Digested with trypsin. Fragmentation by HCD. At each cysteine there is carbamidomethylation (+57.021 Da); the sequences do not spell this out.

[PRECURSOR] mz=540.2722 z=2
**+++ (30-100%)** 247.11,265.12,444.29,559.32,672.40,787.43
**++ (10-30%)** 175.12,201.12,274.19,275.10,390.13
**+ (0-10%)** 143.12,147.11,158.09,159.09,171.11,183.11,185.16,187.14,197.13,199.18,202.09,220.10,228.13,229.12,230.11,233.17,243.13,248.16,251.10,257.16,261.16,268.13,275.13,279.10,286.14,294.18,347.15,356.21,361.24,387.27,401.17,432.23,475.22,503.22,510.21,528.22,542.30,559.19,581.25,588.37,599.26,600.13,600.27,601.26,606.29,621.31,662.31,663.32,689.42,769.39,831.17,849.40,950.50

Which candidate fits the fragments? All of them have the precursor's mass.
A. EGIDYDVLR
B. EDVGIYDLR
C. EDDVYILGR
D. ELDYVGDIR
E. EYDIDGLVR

Answer: E
b and y ions with a match: 3 for A, 3 for B, 2 for C, 4 for D and 8 for E.

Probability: 0.99
Assigned peaks:
ion	m/z
y1	175.12
y2	274.19
y3	387.27
y4	444.29
y5	559.32
y6	672.40
y7	787.43
y8	950.50
y1-NH3	158.09
y2-NH3	257.16
y5-NH3	542.30
b2-H2O	275.10
b3-H2O	390.13
b4-H2O	503.22
a2	265.12
internal-GL-CO	143.12
internal-GL	171.11
internal-DI-CO	201.12
internal-DI	229.12
internal-YD-CO	251.10
internal-YD	279.10
internal-IDG	286.14
internal-DIDG	401.17
Likely co-fragmented peptide: EFHNALTLTGAVLTK [z=3] - y1 147.11, y2 248.16, y3 361.24, b4 528.22, y6 588.37, b5 599.26, y7 689.42